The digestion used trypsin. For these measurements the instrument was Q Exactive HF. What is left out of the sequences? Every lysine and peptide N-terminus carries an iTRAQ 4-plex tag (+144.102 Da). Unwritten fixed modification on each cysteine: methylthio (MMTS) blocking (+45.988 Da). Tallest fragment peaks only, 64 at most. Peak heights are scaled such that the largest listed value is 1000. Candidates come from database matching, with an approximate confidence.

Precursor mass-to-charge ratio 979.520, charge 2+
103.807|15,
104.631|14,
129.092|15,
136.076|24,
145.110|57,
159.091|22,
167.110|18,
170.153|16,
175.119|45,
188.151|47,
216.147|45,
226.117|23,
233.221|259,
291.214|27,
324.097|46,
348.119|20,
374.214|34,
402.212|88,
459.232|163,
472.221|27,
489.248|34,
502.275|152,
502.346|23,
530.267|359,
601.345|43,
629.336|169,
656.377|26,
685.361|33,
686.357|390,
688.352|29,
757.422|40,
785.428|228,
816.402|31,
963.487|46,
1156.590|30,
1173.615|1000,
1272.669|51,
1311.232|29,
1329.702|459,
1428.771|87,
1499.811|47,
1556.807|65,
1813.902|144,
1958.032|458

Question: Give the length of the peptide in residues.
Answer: It has 18 residues.

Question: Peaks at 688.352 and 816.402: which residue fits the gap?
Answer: The residue matching the gap of 128.050 is glutamine (Q), residue mass 128.059.

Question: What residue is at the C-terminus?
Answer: R, arginine.

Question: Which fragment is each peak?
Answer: 175.119: y1 +R, 688.352: y6, 816.402: y7 +Q, 1173.615: y10 +PLF, 1329.702: y12 +GV, 1428.771: y13 +V, 1499.811: y14 +A, 216.147: b1 +A, 402.212: b3 +GE, 459.232: b4 +G, 530.267: b5 +A, 629.336: b6 +V, 686.357: b7 +G, 785.428: b8 +V, 1156.590: y10-NH3, 188.151: a1, 374.214: a3, 502.275: a5, 601.345: a6, 1958.032: prec, 685.361: int PLFQAQ, 159.091: imm. W, 145.110: whole tag

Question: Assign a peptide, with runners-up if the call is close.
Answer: AGEGAVGVPLFQAQWGAR (confidence 99%)

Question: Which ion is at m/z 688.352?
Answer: The peak at m/z 688.352 belongs to y6, i.e. the last 6 residues (AQWGAR), charge 1+.